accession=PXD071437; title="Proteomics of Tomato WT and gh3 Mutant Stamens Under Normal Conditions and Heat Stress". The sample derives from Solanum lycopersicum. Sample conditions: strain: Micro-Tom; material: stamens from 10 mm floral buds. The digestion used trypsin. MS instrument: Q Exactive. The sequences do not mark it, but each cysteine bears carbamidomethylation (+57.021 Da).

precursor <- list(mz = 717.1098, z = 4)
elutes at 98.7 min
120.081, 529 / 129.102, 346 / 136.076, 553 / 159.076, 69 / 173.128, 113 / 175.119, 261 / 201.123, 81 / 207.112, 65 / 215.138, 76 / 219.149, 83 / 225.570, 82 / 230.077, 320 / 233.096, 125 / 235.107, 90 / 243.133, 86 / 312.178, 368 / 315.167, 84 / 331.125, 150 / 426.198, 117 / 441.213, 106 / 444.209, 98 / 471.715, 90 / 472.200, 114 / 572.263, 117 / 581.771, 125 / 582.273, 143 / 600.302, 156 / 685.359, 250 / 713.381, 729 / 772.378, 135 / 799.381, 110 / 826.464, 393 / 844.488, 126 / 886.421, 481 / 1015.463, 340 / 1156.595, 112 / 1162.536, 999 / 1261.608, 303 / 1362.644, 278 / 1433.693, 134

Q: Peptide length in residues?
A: A total of 26 residues.

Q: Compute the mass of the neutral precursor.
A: First m/z − 1.00728, then × 4: 2864.410 Da.

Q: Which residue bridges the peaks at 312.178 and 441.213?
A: A gap of 129.035 fits glutamate (E), residue mass 129.043.

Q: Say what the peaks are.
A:
175.119	y1
312.178	y2
441.213	y3
572.263	y4
772.378	y6
886.421	y7
1015.463	y8
1162.536	y9
581.771	y9++
1261.608	y10
1362.644	y11
1433.693	y12
600.302	b6
713.381	b7
826.464	b8
1156.595	b12
159.076	internal TG
173.128	internal TV-CO
201.123	internal TV
207.112	internal YA-CO
215.138	internal LT
230.077	internal GGD
235.107	internal YA
315.167	internal NSL
331.125	internal ENS
444.209	internal ENSL
120.081	Imm-F
136.076	Imm-Y
582.273	y9++ isotope

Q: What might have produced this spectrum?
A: KIGEGDLLTGGDLYATVFENSLMEHR (confidence 99%)

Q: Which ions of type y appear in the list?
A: y1, y2, y3, y4, y6, y7, y8, y9, y10, y11 and y12.

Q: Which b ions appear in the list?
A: b6, b7, b8 and b12.

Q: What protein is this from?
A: V-type proton ATPase catalytic subunit A (Q84XW6), residues 142 to 167 (shared; other genes: 1).

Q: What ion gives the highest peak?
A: mz=1162.536; ion=y9; description=the last 9 residues (FENSLMEHR), charge 1+